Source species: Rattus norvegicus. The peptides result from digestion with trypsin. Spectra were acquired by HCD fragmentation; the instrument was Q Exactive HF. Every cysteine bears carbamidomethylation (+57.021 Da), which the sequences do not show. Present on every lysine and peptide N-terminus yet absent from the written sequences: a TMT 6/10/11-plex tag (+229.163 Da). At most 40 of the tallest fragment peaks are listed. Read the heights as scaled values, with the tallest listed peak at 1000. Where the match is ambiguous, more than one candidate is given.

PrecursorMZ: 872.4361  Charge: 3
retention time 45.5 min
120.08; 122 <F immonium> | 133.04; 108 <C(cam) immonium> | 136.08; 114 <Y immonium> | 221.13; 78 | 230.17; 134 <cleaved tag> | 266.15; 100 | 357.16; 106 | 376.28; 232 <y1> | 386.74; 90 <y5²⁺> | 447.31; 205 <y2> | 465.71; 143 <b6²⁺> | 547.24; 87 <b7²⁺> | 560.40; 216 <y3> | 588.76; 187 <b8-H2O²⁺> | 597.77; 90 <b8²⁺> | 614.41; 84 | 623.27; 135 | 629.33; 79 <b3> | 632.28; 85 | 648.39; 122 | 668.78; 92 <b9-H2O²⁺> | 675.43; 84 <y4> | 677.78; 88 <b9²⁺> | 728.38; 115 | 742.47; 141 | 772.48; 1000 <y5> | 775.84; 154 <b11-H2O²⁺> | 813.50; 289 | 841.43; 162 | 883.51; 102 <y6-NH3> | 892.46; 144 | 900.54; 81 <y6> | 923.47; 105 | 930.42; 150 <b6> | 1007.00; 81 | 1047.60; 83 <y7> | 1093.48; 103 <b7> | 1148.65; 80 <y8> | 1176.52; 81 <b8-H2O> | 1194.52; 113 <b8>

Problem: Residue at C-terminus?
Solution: Lysine (K)

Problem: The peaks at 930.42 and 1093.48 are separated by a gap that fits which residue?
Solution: Between the peaks lies a gap of 163.06, matching tyrosine (Y), for which the residue mass is 163.06.

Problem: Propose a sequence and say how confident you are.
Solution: HFDGEDYTCITFQPDLAK
Estimated probability: 99%

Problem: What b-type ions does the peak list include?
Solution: b3, b6, b7, b8 and b9.

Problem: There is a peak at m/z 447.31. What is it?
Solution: That peak, m/z 447.31, is y2: the last 2 residues (AK), charge 1+.

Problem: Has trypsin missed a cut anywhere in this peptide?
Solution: The peptide contains none.

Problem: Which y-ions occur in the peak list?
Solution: y1, y2, y3, y4, y5, y6, y7 and y8.